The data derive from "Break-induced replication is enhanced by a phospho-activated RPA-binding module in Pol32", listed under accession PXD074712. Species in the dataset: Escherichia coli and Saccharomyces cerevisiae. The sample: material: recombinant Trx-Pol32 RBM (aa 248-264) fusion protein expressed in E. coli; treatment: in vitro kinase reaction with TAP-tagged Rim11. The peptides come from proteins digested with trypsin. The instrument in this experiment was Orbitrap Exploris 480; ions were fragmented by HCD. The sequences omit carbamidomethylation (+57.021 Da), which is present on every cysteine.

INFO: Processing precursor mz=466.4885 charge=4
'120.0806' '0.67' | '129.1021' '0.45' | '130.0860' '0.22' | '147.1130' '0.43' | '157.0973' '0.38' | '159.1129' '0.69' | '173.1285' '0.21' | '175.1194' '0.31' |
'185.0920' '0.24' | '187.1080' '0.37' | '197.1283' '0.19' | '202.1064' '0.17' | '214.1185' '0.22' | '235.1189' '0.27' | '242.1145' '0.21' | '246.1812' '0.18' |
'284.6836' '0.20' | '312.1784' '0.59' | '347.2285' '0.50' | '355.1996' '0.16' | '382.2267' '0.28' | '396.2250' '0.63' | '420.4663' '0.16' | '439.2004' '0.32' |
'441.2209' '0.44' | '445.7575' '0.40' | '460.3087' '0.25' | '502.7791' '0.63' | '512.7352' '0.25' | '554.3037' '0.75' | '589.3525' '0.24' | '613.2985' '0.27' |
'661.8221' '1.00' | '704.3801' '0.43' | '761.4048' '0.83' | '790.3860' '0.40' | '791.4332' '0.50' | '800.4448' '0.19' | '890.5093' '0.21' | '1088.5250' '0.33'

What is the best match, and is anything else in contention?
VSPSGIPHCQFVLEHR 99%

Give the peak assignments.
120.0806 [Imm-F], 159.1129 [a2], 175.1194 [y1], 187.1080 [b2], 242.1145 [int. PSG], 312.1784 [y2], 355.1996 [int. PSGI], 441.2209 [y3], 554.3037 [y4], 613.2985 [y9²⁺], 661.8221 [y10²⁺], 790.3860 [y13²⁺], 800.4448 [y6], 1088.5250 [y8]